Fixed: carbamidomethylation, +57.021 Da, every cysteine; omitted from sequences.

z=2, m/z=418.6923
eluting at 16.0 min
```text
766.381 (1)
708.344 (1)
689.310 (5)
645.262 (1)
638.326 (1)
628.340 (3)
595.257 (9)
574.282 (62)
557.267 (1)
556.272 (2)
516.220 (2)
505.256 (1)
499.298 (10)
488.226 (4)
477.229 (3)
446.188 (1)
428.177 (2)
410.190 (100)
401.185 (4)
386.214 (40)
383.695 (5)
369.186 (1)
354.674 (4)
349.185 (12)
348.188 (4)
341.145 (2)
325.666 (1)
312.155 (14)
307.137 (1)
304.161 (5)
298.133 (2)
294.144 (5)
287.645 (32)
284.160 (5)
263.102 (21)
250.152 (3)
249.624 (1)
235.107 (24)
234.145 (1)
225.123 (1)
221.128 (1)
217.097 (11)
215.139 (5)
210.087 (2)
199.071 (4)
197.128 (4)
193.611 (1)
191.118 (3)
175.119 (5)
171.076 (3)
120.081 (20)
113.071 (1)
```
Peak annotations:
- imm(F), 120.08
- y(2)+, 234.15
- a(2)+, 235.11
- b(2)+, 263.10
- y(5)++, 287.65
- internal-PEN, 341.15
- y(3)+, 348.19
- internal-PENS, 428.18
- y(4)+, 477.23
- y(5)-H2O+, 556.27
- y(5)+, 574.28
- y(6)+, 689.31
Putative peptide: FDPENSK
Probability: 0.98
Formula: C36H53N9O14
Error: -1.4 ppm
Matched intensity: 39%
Bonds covered: 5 of 6
Order not shown by the fragments: S6-K7

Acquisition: Recorded for this sample: run type: standard. Acquired with HCD fragmentation. Origin: chemical peptide synthesis.